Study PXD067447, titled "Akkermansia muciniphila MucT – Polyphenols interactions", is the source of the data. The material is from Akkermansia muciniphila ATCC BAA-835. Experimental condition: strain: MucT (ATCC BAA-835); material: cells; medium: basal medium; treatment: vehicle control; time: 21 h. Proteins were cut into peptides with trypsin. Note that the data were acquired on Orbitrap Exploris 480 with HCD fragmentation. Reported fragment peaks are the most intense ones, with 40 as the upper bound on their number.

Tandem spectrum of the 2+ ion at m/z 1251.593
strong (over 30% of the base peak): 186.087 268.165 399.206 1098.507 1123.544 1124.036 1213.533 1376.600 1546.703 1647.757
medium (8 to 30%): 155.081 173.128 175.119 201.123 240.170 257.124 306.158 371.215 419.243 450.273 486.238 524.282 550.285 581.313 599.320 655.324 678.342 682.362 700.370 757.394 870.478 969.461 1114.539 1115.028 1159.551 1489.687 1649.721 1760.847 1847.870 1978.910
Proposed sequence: NAAPGIMSLTGIYDEGSFQMLMR
ID confidence: confident
Not ruled out: nothing close
Formula: C108H172N28O34S3 | Matched intensity: 87% | Cleavages seen: 17 of 22 | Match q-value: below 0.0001 | Source protein: Type II and III secretion system protein (Amuc_1098, B2UR39) | Species: Akkermansia muciniphila | Precursor neutral mass: 2501.171 Da | Order taken from the database: N1-A2, P4-I6, G16-F18
Ion assignments:
1124.036  y20++ iso1
1376.600  y11+
1123.544  y20++
1546.703  y13+
1647.757  y14+
186.087  b2+
268.165  internal PGI
1098.507  y9+
1213.533  y10+
399.206  internal PGIM
257.124  b3+
969.461  y8+
173.128  internal SL-CO
1847.870  y16+
524.282  b6+
1115.028  y20-NH3++
155.081  internal PG
486.238  internal PGIMS
1489.687  y12+
201.123  internal SL
175.119  y1+
1978.910  y17+
550.285  y4+
1114.539  y20-H2O++
1760.847  y15+
599.320  internal PGIMSL
306.158  y2+
655.324  b7+
678.342  y5+
419.243  y3+